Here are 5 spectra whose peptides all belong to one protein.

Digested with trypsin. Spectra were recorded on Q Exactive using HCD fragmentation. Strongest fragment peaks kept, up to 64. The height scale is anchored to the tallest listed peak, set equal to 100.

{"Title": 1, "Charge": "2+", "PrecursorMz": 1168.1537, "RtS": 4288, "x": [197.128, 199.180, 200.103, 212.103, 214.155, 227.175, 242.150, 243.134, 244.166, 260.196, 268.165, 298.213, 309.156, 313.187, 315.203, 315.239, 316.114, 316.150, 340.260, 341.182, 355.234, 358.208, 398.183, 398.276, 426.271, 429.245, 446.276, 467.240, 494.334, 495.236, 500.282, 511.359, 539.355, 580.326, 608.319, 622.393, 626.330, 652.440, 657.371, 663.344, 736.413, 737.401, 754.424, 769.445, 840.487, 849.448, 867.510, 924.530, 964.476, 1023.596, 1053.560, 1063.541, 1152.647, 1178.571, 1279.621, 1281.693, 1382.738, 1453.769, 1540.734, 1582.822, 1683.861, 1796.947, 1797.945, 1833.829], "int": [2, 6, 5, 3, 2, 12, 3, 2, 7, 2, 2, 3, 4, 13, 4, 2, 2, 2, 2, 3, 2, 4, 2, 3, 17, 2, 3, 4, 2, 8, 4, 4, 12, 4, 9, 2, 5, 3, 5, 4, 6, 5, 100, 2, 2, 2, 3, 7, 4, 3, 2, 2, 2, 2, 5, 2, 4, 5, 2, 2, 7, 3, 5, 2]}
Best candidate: ILAQIITEATEEVGIPPNWIK
Probability correct: 99%
Interpreted peaks:
- 199.180: a2
- 200.103: internal AQ
- 212.103: internal PN
- 214.155: internal QI-CO
- 227.175: b2
- 242.150: internal QI
- 260.196: y2
- 268.165: internal GIP
- 298.213: b3
- 309.156: internal PPN
- 313.187: internal LAQ
- 355.234: internal QII
- 398.183: internal PNW
- 398.276: a4
- 426.271: b4
- 429.245: y3-NH3
- 446.276: y3
- 495.236: internal PPNW
- 511.359: a5
- 539.355: b5
- 608.319: internal PPNWI
- 652.440: b6
- 657.371: y5
- 737.401: y6-NH3
- 754.424: y6
- 867.510: y7
- 924.530: y8
- 1023.596: y9
- 1152.647: y10
- 1281.693: y11
- 1382.738: y12
- 1453.769: y13
- 1582.822: y14
- 1683.861: y15
- 1796.947: y16
- 1797.945: y16+i

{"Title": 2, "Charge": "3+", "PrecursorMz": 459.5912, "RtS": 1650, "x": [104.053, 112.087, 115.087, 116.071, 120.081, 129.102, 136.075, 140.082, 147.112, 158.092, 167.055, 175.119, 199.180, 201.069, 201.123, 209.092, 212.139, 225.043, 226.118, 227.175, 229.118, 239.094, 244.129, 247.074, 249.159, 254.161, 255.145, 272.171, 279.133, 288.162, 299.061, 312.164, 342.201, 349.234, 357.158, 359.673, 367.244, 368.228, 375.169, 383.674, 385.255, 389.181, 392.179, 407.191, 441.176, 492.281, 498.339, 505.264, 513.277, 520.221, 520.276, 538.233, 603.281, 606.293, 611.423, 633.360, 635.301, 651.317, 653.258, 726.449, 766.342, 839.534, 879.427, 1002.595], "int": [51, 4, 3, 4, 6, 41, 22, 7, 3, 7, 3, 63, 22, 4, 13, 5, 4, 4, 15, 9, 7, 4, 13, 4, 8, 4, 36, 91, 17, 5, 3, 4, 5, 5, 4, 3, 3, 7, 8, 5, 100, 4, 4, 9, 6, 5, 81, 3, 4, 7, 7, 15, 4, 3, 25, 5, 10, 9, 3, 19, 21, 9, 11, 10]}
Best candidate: MDKYIDLIIPR
Probability correct: 99%
Interpreted peaks:
- 104.053: Imm-M
- 112.087: Imm-R-NH3
- 136.075: Imm-Y
- 158.092: y1-NH3
- 175.119: y1
- 199.180: internal LI-CO
- 201.123: internal ID-CO
- 227.175: internal LI
- 229.118: internal ID
- 244.129: internal DK
- 247.074: b2
- 254.161: y2-H2O
- 255.145: y2-NH3
- 272.171: y2
- 342.201: internal IDL
- 357.158: b3-H2O
- 367.244: y3-H2O
- 368.228: y3-NH3
- 375.169: b3
- 383.674: b6(2+)
- 385.255: y3
- 392.179: internal YID
- 407.191: internal DKY
- 498.339: y4
- 505.264: internal YIDL
- 520.221: b4-H2O
- 520.276: internal DKYI
- 538.233: b4
- 611.423: y5
- 651.317: b5
- 726.449: y6
- 766.342: b6
- 839.534: y7
- 879.427: b7
- 1002.595: y8

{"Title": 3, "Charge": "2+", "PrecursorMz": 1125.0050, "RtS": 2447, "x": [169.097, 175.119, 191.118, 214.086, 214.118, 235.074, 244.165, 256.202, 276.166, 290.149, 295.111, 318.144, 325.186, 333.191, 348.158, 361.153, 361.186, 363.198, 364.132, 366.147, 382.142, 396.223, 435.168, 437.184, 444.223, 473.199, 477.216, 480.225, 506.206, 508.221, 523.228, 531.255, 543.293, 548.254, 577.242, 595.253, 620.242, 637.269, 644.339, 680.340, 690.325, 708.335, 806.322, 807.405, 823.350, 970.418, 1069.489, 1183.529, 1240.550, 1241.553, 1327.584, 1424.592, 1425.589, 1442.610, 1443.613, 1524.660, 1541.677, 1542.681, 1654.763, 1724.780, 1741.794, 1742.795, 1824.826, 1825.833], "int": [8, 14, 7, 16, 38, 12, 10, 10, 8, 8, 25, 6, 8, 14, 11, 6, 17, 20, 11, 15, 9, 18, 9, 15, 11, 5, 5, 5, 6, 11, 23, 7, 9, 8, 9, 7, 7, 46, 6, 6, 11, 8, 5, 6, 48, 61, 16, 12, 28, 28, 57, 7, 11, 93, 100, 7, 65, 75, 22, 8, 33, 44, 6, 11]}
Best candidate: AAAFM(ox)SLVDSGNVFWNC(cam)STR
Probability correct: 99%
Interpreted peaks:
- 175.119: y1
- 214.118: b3
- 235.074: internal M(ox)S
- 276.166: y2
- 290.149: internal AAF
- 295.111: internal FM(ox)
- 333.191: a4
- 348.158: internal M(ox)SL
- 361.186: b4
- 363.198: y3
- 364.132: internal FM(ox)S-H2O
- 366.147: internal AFM(ox)
- 382.142: internal FM(ox)S
- 437.184: internal AAFM(ox)
- 444.223: b5-CH4SO
- 480.225: a5
- 506.206: y4-NH3
- 508.221: b5
- 523.228: y4
- 531.255: b6-CH4SO
- 577.242: b6-H2O
- 595.253: b6
- 620.242: y5-NH3
- 637.269: y5
- 644.339: b7-CH4SO
- 680.340: a7
- 690.325: b7-H2O
- 708.335: b7
- 806.322: y6-NH3
- 807.405: b8
- 823.350: y6
- 970.418: y7
- 1069.489: y8
- 1183.529: y9
- 1240.550: y10
- 1241.553: y10+i
- 1327.584: y11
- 1424.592: y12-H2O
- 1425.589: y12-NH3
- 1442.610: y12
- 1443.613: y12+i
- 1524.660: y13-NH3
- 1541.677: y13
- 1542.681: y13+i
- 1654.763: y14
- 1724.780: y15-NH3
- 1741.794: y15
- 1742.795: y15+i
- 1824.826: y16-CH4SO
- 1825.833: y16-CH4SO+i

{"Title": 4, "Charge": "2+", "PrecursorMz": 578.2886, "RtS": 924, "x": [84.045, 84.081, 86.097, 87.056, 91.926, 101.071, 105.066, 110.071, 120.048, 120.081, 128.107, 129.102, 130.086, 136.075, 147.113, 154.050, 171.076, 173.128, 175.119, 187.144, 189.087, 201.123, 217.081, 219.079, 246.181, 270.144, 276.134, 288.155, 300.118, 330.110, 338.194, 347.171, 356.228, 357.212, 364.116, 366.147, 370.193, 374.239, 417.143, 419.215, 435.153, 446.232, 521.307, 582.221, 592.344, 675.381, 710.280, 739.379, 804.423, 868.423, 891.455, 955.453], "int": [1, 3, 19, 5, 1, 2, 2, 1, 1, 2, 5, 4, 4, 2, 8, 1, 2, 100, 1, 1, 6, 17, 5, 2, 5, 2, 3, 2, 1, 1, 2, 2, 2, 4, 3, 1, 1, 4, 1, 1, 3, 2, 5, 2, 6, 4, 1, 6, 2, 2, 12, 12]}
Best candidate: SISEM(ox)AFQVK
Probability correct: 99%
Interpreted peaks:
- 84.045: Imm-E-H2O
- 84.081: Imm-K-NH3
- 86.097: Imm-L/I
- 101.071: Imm-Q
- 120.081: Imm-F
- 129.102: y1-H2O
- 130.086: y1-NH3
- 147.113: y1
- 173.128: a2
- 189.087: internal SE-CO
- 201.123: b2
- 217.081: internal SE
- 219.079: internal M(ox)A
- 246.181: y2
- 270.144: b3-H2O
- 276.134: internal FQ
- 288.155: b3
- 338.194: y6-CH4SO(2+)
- 347.171: internal AFQ
- 356.228: y3-H2O
- 357.212: y3-NH3
- 364.116: internal SEM(ox)
- 366.147: internal M(ox)AF
- 370.193: y6(2+)
- 374.239: y3
- 435.153: internal SEM(ox)A
- 521.307: y4
- 592.344: y5
- 675.381: y6-CH4SO
- 739.379: y6
- 804.423: y7-CH4SO
- 868.423: y7
- 891.455: y8-CH4SO
- 955.453: y8

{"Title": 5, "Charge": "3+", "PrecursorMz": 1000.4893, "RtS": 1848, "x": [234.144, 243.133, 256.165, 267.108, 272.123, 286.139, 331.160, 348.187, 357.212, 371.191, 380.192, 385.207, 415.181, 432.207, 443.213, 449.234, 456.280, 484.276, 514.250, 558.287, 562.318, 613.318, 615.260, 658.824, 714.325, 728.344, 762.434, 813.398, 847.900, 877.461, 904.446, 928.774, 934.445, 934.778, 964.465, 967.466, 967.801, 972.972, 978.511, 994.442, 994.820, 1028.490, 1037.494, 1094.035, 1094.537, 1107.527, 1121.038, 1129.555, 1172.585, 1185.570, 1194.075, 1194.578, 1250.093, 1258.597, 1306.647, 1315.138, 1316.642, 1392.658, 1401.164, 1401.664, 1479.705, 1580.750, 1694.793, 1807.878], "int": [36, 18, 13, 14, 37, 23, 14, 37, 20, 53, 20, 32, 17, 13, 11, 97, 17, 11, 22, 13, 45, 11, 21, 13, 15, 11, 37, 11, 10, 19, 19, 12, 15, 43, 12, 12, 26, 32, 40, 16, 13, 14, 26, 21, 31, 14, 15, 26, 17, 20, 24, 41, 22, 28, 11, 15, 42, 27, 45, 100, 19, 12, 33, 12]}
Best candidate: VVGDLEEAIEHINTYGSGHTDSIITNSK
Probability correct: 99%
Interpreted peaks:
- 234.144: y2
- 243.133: internal LE
- 256.165: b3
- 267.108: internal EH
- 272.123: internal VGD
- 286.139: internal GDL
- 331.160: y3-NH3
- 348.187: y3
- 371.191: b4
- 380.192: internal IEH
- 385.207: internal VGDL
- 415.181: internal GDLE
- 432.207: y4-NH3
- 443.213: internal LEEA
- 449.234: y4
- 456.280: a5
- 484.276: b5
- 558.287: y10(2+)
- 562.318: y5
- 613.318: b6
- 658.824: y13(2+)
- 762.434: y7
- 813.398: b8
- 847.900: y16(2+)
- 877.461: y8
- 904.446: y17(2+)
- 934.445: b18-NH3(2+)
- 964.465: y18-NH3(2+)
- 967.466: y27(3+)
- 967.801: y27(3+)+i
- 972.972: y18(2+)
- 978.511: y9
- 994.820: precursor-NH3(3+)
- 1028.490: y19-H2O(2+)
- 1037.494: y19(2+)
- 1094.035: y20(2+)
- 1094.537: y20(2+)+i
- 1121.038: y21-NH3(2+)
- 1129.555: y21(2+)
- 1172.585: y11
- 1185.570: y22-NH3(2+)
- 1194.075: y22(2+)
- 1194.578: y22(2+)+i
- 1250.093: y23-NH3(2+)
- 1258.597: y23(2+)
- 1315.138: y24(2+)
- 1316.642: y13
- 1392.658: y26-NH3(2+)
- 1401.164: y26(2+)
- 1401.664: y26(2+)+i
- 1479.705: y14
- 1580.750: y15
- 1694.793: y16
- 1807.878: y17

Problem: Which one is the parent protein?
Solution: Gamma-glutamyl phosphate reductase (proA, A3DC22, Acetivibrio thermocellus).

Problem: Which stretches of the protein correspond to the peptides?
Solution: SISEMAFQVK (2-11), ILAQIITEATEEVGIPPNWIK (155-175), MDKYIDLIIPR (189-199), VVGDLEEAIEHINTYGSGHTDSIITNSK (316-343), AAAFMSLVDSGNVFWNCSTR (346-365).

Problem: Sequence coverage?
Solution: That is 90 of 431 residues, so 21%.